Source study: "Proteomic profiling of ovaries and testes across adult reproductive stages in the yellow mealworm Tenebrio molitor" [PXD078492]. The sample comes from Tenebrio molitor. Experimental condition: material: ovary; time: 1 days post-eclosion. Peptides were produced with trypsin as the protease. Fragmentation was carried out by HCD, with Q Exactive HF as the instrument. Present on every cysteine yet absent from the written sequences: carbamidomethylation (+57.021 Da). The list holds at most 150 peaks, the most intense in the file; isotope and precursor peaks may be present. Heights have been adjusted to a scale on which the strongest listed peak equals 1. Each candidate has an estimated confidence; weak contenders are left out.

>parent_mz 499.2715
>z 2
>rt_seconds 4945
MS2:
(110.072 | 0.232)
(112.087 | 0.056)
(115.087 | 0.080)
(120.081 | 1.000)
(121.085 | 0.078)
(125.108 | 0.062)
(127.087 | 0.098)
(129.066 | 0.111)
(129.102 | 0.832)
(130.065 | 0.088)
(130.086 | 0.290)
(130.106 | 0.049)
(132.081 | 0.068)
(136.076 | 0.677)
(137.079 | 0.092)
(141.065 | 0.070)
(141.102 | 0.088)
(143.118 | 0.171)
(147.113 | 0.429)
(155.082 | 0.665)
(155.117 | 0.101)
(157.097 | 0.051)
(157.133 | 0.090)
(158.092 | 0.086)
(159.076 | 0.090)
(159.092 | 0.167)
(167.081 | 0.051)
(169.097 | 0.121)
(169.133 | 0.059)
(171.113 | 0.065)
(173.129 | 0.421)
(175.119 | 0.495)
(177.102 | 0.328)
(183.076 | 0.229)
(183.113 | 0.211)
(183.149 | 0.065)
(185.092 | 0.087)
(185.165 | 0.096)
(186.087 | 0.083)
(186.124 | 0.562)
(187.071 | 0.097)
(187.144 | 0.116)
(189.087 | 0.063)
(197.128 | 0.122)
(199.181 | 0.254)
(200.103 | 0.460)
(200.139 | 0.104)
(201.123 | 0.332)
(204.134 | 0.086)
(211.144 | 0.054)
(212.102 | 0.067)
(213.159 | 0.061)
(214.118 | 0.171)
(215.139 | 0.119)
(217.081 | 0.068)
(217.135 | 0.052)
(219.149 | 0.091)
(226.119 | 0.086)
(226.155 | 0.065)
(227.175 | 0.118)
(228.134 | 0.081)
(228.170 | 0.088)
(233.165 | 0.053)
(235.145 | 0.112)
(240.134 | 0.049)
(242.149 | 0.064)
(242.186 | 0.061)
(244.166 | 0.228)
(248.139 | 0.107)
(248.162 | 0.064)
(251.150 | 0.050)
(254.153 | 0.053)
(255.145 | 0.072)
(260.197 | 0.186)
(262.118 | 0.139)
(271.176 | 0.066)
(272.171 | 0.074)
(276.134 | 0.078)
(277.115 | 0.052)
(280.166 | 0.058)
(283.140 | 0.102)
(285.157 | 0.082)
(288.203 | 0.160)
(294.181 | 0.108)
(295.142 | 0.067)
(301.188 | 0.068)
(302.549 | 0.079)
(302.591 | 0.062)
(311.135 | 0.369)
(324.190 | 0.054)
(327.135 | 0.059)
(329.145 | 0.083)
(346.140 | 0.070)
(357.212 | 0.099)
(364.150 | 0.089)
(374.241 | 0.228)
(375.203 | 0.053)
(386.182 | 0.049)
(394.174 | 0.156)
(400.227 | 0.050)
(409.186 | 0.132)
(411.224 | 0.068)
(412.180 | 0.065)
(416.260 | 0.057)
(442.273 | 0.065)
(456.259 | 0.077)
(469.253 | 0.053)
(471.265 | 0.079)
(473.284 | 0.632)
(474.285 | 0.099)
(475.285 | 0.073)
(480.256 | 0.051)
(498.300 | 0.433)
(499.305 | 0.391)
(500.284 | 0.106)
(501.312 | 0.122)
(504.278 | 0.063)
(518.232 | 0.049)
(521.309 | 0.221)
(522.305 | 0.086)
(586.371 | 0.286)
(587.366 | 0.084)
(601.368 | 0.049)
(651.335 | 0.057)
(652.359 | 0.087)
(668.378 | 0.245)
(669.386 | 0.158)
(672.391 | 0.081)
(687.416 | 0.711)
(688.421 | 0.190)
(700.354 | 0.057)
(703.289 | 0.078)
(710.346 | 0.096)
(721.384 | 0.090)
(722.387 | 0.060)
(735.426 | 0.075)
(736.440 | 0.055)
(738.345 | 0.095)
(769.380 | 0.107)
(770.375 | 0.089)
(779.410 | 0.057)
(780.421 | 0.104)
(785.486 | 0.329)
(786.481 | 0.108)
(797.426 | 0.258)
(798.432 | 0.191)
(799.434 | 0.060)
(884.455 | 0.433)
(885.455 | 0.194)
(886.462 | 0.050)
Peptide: LSEFFNLK
Estimated confidence: 0.99
Explained intensity: 29%
Organism: Tenebrio molitor
Observed mass: 996.528 Da
Ion assignments: 120.081 is imm. F; 121.085 is imm. F 13C; 129.102 is y1-H2O+; 130.086 is y1-NH3+; 130.106 is y1-H2O+ 13C; 147.113 is y1+; 173.129 is a2+; 183.113 is b2-H2O+; 201.123 is b2+; 242.186 is y2-H2O+; 260.197 is y2+; 346.140 is internal SEF-H2O; 357.212 is y3-NH3+; 364.150 is internal SEF; 374.241 is y3+; 375.203 is internal FNL; 409.186 is internal FFN; 504.278 is y4-NH3+; 521.309 is y4+; 668.378 is y5+; 669.386 is y5+ 13C; 738.345 is b6+; 779.410 is y6-H2O+; 797.426 is y6+; 798.432 is y6+ 13C; 799.434 is y6+ 13C2; 884.455 is y7+; 885.455 is y7+ 13C; 886.462 is y7+ 13C2